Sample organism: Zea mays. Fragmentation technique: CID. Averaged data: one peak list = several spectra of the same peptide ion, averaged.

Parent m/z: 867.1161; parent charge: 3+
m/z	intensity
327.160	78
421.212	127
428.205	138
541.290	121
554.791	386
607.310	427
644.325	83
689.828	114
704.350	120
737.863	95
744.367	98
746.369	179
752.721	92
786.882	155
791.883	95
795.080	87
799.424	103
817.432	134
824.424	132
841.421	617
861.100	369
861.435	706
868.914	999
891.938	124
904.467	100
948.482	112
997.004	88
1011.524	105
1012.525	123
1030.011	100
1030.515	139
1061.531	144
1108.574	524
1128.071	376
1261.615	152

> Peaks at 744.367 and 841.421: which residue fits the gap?
That is a gap of 97.054, so it matches proline (P) (residue mass 97.053).

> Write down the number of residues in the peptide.
Number of residues: 23.

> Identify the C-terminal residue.
R (arginine).

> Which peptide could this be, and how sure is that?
{"ESKPVYLSISC[Carbamidomethyl]NLPGLPHPTFSR": "99%"}

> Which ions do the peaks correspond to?
607.310 y5
744.367 y6
841.421 y7
421.212 y7(2+)
1011.524 y9
1108.574 y10
554.791 y10(2+)
791.883 y14(2+)
891.938 y16(2+)
948.482 y17(2+)
1030.011 y18(2+)
1128.071 y20(2+)
795.080 y21(3+)
541.290 b5
704.350 b6
817.432 b7
904.467 b8
689.828 b12(2+)
746.369 b13(2+)
997.004 b18(2+)
327.160 b3-H2O
799.424 b7-H2O
861.100 parent-H2O(3+)
861.435 parent-NH3(3+)
1012.525 y9 iso1
1030.515 y18(2+) iso1